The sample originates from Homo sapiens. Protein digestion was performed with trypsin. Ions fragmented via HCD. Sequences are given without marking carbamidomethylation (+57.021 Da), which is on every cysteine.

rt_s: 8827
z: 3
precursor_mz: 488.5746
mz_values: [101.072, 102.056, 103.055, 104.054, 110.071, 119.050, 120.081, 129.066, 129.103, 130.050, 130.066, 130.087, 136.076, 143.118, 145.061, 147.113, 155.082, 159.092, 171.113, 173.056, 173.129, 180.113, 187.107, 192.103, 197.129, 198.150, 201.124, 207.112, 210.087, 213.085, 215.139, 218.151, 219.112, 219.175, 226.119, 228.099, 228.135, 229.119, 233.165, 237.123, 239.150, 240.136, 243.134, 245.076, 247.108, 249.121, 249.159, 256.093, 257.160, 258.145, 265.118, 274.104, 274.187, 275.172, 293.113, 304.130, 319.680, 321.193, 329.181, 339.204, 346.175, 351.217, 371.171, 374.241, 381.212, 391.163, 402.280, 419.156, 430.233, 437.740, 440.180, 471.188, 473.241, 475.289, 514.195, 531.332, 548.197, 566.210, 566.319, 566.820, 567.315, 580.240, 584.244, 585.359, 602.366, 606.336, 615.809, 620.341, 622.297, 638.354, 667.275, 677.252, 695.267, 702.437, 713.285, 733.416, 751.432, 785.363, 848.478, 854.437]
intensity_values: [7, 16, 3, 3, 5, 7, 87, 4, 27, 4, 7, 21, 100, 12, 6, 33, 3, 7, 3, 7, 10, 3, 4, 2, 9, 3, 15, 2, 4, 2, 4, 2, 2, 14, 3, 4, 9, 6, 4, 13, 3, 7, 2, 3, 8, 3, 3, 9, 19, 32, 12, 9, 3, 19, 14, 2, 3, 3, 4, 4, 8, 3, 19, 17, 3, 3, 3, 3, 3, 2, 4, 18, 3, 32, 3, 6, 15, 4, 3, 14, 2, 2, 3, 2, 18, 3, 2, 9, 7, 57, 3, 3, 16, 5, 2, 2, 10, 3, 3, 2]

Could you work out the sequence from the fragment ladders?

A neutral mass of 1462.702 Da follows from the precursor at m/z 488.5746 with charge 3+.

Series: y; read from: C-terminus; start: water plus a proton (19.018):
y1 147.113: +128.095 = K
y2 275.172: +128.059 = Q
y3 374.241: +99.069 = V
y4 475.289: +101.048 = T
y5 638.354: +163.065 = Y
y6 751.432: +113.078 = L/I
Last y ion to MH+: 712.28 = residues left unassigned

b ions, from the N-terminus, starting at a proton (1.007):
b2 173.056: +172.049 = perhaps D + G (order unknown)
b3 274.104: +101.048 = T
b5 566.210: +292.106 = perhaps E + Y (order unknown)
b6 713.285: +147.075 = F

That gives [172.049]T[292.106]FLYTVQK; these steps do not settle the rest. L is written for L/I.

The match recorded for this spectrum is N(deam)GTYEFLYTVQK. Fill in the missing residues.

N(deam)G accounts for the 172.049 gap (calc. 172.048).
YE accounts for the 292.106 gap (calc. 292.106).
The peptide's calculated mass is 1462.698 Da.

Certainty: 99%
Peak labels:
m/z 147.113: y1
m/z 275.172: y2
m/z 374.241: y3
m/z 475.289: y4
m/z 638.354: y5
m/z 319.680: y5 2+
m/z 751.432: y6
m/z 173.056: b2
m/z 274.104: b3
m/z 566.210: b5
m/z 713.285: b6
m/z 129.103: y1-H2O
m/z 130.087: y1-NH3
m/z 257.160: y2-H2O
m/z 258.145: y2-NH3
m/z 620.341: y5-H2O
m/z 256.093: b3-H2O
m/z 419.156: b4-H2O
m/z 548.197: b5-H2O
m/z 695.267: b6-H2O
m/z 145.061: a2
m/z 173.129: internal-TV-CO
m/z 201.124: internal-TV
m/z 228.135: internal-VQ
m/z 237.123: internal-TY-CO
m/z 247.108: internal-TY-H2O
m/z 265.118: internal-TY
m/z 293.113: internal-YE
m/z 329.181: internal-TVQ
m/z 440.180: internal-YEF
m/z 101.072: immonium Q
m/z 102.056: immonium E
m/z 120.081: immonium F
m/z 136.076: immonium Y